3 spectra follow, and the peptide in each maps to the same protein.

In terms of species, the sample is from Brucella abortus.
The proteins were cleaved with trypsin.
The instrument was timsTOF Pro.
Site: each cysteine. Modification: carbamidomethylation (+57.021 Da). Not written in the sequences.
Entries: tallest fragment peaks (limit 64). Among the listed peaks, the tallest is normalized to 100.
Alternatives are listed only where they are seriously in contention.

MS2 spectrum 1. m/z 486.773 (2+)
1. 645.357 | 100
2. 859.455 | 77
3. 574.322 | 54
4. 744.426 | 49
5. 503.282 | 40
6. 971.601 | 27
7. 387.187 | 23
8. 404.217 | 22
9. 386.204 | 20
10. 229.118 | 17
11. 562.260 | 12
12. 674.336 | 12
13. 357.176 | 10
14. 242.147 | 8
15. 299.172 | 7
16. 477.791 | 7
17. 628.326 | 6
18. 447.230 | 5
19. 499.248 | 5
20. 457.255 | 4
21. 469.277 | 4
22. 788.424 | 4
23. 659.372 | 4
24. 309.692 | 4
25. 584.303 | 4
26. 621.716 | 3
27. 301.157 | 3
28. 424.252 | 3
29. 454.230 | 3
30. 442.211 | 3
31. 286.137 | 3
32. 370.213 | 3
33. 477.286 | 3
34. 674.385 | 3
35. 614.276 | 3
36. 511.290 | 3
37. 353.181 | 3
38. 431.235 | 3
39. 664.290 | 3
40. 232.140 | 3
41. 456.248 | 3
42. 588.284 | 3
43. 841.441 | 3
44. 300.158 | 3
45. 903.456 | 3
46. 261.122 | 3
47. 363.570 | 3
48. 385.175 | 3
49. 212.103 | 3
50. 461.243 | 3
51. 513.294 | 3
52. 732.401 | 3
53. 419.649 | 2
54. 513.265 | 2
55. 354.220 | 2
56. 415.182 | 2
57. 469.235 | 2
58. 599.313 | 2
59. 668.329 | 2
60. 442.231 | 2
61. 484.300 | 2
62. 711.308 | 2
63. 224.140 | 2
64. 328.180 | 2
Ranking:
1. IDVAAVQEK (prob. 0.99)
Annotated peaks: 645.36: y6, 859.46: y8, 574.32: y5, 744.43: y7, 503.28: y4, 387.19: y3-NH3, 404.22: y3, 386.20: y3-H2O, 229.12: b2, 357.18: int. VQE, 299.17: int. AVQ, 628.33: y6-NH3, 841.44: y8-H2O
Probably co-isolated: ADLLDGTNR/2 at m/z 487.75, with 300.16: b3, 447.23: y4, 562.26: y5, 788.42: y7, 903.46: y8

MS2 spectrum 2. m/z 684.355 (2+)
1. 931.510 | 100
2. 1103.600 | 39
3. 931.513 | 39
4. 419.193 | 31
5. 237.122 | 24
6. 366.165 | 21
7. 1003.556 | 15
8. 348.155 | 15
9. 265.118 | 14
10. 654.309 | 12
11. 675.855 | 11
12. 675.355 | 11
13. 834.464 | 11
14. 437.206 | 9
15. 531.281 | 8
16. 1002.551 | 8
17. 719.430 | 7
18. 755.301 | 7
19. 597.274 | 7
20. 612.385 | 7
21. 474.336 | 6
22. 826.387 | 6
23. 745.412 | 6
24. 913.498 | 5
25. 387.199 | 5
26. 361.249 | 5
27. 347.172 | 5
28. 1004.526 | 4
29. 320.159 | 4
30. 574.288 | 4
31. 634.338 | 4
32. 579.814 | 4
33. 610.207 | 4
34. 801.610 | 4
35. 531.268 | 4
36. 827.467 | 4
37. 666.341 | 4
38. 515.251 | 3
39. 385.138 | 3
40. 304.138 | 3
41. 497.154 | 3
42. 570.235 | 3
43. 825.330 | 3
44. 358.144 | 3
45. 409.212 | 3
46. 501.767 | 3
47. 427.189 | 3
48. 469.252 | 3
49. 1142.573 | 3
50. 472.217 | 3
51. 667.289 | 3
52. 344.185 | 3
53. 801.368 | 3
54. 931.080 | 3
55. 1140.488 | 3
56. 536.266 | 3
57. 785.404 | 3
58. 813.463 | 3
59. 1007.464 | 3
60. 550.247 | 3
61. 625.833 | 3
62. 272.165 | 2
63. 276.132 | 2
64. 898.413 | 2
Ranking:
1. TYTAPDGSTLTLK (prob. 0.99)
Annotated peaks: 931.51: y9, 1103.60: y11, 419.19: b4-H2O, 237.12: a2, 366.17: b3, 348.16: b3-H2O, 265.12: b2, 675.86: precursor-NH3^2+, 675.36: precursor-H2O^2+, 834.46: y8, 437.21: b4, 1002.55: y10, 719.43: y7, 474.34: y4, 913.50: y9-H2O, 361.25: y3, 409.21: y8-NH3^2+, 501.77: y10^2+, 1007.46: b10

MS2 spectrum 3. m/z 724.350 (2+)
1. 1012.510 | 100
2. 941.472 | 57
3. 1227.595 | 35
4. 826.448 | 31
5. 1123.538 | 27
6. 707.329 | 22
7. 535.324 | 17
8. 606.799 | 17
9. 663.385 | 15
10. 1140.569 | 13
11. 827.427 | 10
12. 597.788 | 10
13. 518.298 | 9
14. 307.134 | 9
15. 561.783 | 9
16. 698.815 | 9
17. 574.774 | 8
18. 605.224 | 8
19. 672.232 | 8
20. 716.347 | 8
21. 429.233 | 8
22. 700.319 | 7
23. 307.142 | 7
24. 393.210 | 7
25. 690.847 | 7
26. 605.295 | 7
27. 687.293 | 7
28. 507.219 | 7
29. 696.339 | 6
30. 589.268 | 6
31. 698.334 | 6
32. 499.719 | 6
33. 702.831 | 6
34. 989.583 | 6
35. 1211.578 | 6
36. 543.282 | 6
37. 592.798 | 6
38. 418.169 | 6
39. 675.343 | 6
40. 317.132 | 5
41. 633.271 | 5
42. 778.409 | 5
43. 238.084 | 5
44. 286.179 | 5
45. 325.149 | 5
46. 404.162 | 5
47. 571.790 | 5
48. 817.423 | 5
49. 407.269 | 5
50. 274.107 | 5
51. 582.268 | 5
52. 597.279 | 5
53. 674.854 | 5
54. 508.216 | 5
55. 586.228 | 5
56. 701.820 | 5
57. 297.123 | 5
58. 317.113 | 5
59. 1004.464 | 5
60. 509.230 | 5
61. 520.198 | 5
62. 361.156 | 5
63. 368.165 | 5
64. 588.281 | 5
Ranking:
1. GYSQADYQQFLK (prob. 0.99)
Annotated peaks: 1012.51: y8, 941.47: y7, 1227.60: y10, 826.45: y6, 1123.54: y9-NH3, 535.32: y4, 663.39: y5, 1140.57: y9, 518.30: y4-NH3, 561.78: y9-H2O^2+, 605.22: b6-NH3, 605.30: y10-H2O^2+, 507.22: b5, 418.17: b4-H2O, 407.27: y3

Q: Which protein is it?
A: Malate synthase G (glcB, Q57BM8).

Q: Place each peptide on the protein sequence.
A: GYSQADYQQFLK (80-91), TYTAPDGSTLTLK (325-337), IDVAAVQEK (561-569).

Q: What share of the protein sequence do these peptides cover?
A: Sequence coverage: 34/728 residues, 5%.